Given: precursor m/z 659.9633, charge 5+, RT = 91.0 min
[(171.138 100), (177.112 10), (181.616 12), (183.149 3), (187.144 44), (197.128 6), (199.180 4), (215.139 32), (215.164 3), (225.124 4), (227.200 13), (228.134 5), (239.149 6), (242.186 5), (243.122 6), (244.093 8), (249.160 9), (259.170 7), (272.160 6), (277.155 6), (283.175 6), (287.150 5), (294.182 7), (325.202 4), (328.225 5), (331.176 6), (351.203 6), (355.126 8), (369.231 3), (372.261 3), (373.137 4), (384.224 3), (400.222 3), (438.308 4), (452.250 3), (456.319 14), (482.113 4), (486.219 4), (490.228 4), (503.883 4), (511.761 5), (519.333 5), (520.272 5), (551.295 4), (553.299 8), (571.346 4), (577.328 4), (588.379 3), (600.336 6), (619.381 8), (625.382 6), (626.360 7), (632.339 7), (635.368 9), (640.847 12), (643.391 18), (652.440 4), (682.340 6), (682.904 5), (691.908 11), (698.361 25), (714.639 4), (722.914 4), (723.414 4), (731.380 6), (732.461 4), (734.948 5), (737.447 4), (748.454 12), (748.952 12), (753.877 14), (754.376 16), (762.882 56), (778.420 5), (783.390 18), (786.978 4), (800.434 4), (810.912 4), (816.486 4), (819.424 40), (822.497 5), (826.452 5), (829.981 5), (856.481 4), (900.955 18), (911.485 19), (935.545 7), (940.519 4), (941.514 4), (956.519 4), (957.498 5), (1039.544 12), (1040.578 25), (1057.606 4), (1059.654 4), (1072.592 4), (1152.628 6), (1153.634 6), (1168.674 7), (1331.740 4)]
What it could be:
#1 TLLDKC(cam)PLVKTIIYIEDQLQKTETTGFK (0.99)
Mods: carbamidomethylation on C6 | Chemical formula: C149H247N35O46S | Theoretical neutral mass: 3294.7785 Da | Error: +0.5 ppm | Cleavages seen: 23 of 27 | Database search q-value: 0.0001 | Order not shown by the fragments: T1-L2, D4-K5, P7-L8, F27-K28
Explained peaks:
187.144: a2+
197.128: b2-H2O+
215.139: b2+
244.093: internal DQ
277.155: y5++
294.182: y2+
328.225: b3+
351.203: y3+
355.126: internal EDQ-H2O
373.137: internal EDQ
438.308: internal PLVK
452.250: y4+
456.319: internal KTII
486.219: internal IEDQ
511.761: y9-NH3++
520.272: y9++
553.299: y5+
571.346: b5+
626.360: b11-H2O++
632.339: y11-NH3++
635.368: b11++
640.847: y11++
652.440: internal PLVKTI
682.340: y6+
682.904: b12-H2O++
691.908: b12++
698.361: y12++
731.380: b6+
748.454: b13++
748.952: b13++ isotope
753.877: y13-H2O++
754.376: y13-NH3++
762.882: y13++
783.390: y7+
810.912: y14-NH3++
819.424: y14++
829.981: b14++
900.955: y15++
911.485: y8+
941.514: b8+
957.498: y16++
1039.544: y9+
1040.578: b9+
1072.592: b18++
1152.628: y10+
1153.634: y10+ isotope
1168.674: b10+

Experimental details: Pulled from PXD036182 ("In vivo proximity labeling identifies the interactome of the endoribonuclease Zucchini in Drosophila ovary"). Sample species: Drosophila melanogaster. Experimental condition: material: ovary; genotype: transgenic Zucchini-TurboID; treatment: bait: Zucchini-TurboID; extract: streptavidin-enriched biotinylated peptides. The digesting enzyme was trypsin. Peptides were fragmented with HCD and the spectra were recorded on Orbitrap Eclipse.